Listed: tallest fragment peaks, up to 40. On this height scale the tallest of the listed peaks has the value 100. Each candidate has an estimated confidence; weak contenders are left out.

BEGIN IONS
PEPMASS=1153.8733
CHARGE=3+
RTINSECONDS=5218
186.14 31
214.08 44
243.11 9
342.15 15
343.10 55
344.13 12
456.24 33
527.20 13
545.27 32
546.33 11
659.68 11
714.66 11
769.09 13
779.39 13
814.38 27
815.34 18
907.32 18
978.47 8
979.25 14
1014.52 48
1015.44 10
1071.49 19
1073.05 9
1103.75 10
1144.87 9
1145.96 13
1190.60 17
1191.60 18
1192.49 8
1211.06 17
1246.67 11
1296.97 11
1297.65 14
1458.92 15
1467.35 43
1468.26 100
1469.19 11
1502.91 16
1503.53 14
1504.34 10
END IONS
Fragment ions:
- a2, 186.14
- b2, 214.08
- b3, 343.10
- b4, 456.24
- b5, 527.20
- y5, 545.27
- y5 iso1, 546.33
- y21 3+, 714.66
- y8, 814.38
- b17-H2O 2+, 907.32
- y28 3+, 978.47
- y21 2+, 1071.49
- y22 2+, 1144.87
- y12, 1190.60
- y23 2+, 1211.06
- y25 2+, 1296.97
- y28 2+, 1467.35
- y29 2+, 1502.91
Leading candidate: NVELAPEDTAMFDGPLMDSHVSSTTPGDGVITR
Match confidence: 0.90
Modifications: none
Chemical formula: C146H231N39O54S2
Calculated monoisotopic mass: 3458.5970 Da
Error: +0.3 ppm
Cleavages seen: 11 of 32
Protein match: Importin subunit alpha (kpna6.L, Q70PC5)
Species: Xenopus laevis

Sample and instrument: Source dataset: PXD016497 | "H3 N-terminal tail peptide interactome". The sample originates from Xenopus laevis. Sample details: material: egg extract; extract: biotinylated H3.3 N-terminal tail peptide pull-down, streptavidin beads. Digest: trypsin. Data were collected with HCD fragmentation on Orbitrap Fusion. Fragment m/z values are accurate only to about 0.5.